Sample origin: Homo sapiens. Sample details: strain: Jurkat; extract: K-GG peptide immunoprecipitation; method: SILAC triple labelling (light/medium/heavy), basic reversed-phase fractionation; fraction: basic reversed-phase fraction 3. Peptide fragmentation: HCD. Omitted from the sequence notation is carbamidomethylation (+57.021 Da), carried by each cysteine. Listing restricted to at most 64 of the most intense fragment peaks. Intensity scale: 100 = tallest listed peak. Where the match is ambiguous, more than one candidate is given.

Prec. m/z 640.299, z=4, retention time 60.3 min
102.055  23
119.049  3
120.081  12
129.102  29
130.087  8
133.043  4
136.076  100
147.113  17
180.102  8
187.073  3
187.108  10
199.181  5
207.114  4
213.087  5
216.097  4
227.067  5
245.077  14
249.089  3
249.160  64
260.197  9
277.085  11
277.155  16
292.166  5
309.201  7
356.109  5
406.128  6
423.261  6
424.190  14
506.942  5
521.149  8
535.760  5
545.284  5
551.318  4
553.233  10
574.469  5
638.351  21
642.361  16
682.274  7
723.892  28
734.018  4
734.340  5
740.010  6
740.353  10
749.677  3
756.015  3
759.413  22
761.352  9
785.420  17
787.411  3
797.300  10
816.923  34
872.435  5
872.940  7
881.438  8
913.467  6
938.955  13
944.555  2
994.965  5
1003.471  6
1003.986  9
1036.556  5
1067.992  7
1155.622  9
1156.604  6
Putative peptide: YLM[Oxidation]EEDEDAYKKQFSQYIKN
Match confidence: 99%
PTMs: oxidation on M3
Molecular formula: C114H168N26O39S
Intensity explained: 65%
Backbone bonds with an ion: 10 of 19
From protein: Large ribosomal subunit protein uL18 (RPL5, P46777)
Precursor neutral mass: 2557.167 Da
Annotated peaks:
1155.622,y9
642.361,y10++ +K
723.892,y11++ +Y
759.413,y12++ +A
816.923,y13++ +D
881.438,y14++ +E
938.955,y15++ +D
1003.471,y16++ +E
1067.992,y17++ +E
761.352,y18+++ +M[Oxidation]
277.155,b2 +YL
424.190,b3 +M[Oxidation]
553.233,b4 +E
682.274,b5 +E
797.300,b6 +D
872.435,y14-H2O++
872.940,y14-NH3++
994.965,y16-NH3++
249.160,a2
187.073,int(DA)
216.097,int(SQ)
227.067,int(ED-H2O)
245.077,int(ED)
249.089,int(M[Oxidation]E-CO)
277.085,int(M[Oxidation]E)
292.166,int(YK)
406.128,int(M[Oxidation]EE)
102.055,imm(E)
120.081,imm(F)
136.076,imm(Y)